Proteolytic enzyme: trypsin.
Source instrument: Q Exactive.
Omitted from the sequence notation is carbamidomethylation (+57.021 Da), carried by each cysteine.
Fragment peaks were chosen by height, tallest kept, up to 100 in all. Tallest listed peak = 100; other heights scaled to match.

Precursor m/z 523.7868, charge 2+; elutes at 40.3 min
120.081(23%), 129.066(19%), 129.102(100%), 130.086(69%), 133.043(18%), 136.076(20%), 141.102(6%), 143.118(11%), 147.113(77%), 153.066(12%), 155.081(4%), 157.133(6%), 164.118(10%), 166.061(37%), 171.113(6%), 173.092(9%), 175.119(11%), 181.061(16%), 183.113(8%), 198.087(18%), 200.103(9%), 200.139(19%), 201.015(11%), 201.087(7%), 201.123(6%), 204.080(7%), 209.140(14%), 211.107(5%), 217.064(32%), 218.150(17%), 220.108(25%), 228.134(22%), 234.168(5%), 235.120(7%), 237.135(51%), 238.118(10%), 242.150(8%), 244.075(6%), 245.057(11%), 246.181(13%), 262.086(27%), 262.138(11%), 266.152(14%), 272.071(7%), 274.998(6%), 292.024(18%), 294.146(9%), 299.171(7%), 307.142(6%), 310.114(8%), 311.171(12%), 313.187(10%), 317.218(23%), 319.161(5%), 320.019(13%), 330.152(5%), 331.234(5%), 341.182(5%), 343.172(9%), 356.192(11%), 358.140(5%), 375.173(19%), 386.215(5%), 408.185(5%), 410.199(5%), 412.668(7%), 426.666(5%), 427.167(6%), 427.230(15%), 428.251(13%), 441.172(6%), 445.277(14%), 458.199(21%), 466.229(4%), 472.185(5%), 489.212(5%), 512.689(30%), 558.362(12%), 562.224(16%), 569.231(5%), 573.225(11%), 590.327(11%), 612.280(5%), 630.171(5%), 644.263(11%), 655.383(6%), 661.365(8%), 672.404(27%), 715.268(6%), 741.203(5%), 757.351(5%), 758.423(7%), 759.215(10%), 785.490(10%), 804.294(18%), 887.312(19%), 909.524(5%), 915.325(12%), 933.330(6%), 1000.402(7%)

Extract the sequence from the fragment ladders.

The precursor has m/z 523.7868 and charge 2+, which gives a neutral mass of 1045.559 Da.

For the y series, read from the C-terminus and start from water plus a proton (19.018):
y1 147.113: +128.095 = K
y2 246.181: +99.068 = V
y3 317.218: +71.037 = A
y4 445.277: +128.059 = Q
y5 558.362: +113.085 = L/I
y6 672.404: +114.042 = N
y7 785.490: +113.086 = L/I
Interval from the last y ion to the full peptide (MH+): 261.08 = a mass that would fit C(+57.02) + T, or M(+15.99) + N

The b ladder begins at 1.007 (a proton) and is read from the N-terminus:
b2 262.086: +261.079 = a mass that would fit C(+57.02) + T, or M(+15.99) + N
b3 375.173: +113.087 = L/I
b4 489.212: +114.039 = N

Combined: [261.079 Da]LNLQAVK. These steps give only the mass of each gap. I and L are not distinguished.

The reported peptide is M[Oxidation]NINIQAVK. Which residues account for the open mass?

M[Oxidation]N weighs 261.078, for the gap of 261.079.
Peptide mass: 1045.559 Da (calculated).

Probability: 99%
What each peak is:
147.113	y_1
246.181	y_2
317.218	y_3
445.277	y_4
558.362	y_5
672.404	y_6
785.490	y_7
262.086	b_2
375.173	b_3
489.212	b_4
129.102	y_1-H2O
130.086	y_1-NH3
428.251	y_4-NH3
655.383	y_6-NH3
198.087	b_2-CH4SO
244.075	b_2-H2O
245.057	b_2-NH3
311.171	b_3-CH4SO
358.140	b_3-NH3
472.185	b_4-NH3
299.171	int QAV
313.187	int IQA
356.192	int NIQ
427.230	int NIQA